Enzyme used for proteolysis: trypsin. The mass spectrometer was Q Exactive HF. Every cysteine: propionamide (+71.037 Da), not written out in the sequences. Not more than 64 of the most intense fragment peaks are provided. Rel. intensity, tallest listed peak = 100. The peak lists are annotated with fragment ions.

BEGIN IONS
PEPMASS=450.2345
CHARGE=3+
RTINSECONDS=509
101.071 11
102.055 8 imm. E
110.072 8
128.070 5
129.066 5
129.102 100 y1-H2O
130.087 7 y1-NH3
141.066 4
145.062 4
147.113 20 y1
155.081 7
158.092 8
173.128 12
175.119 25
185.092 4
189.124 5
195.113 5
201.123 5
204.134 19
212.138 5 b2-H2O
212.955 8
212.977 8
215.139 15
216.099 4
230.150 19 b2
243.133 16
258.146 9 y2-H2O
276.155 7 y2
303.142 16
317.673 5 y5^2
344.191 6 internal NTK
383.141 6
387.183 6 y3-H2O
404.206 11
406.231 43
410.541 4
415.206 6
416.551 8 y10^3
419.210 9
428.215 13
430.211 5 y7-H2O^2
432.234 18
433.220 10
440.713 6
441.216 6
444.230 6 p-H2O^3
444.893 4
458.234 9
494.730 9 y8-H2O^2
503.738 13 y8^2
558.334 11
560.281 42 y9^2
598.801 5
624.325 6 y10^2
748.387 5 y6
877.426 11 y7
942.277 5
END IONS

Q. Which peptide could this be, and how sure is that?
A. TKLEENTKEEK, 99%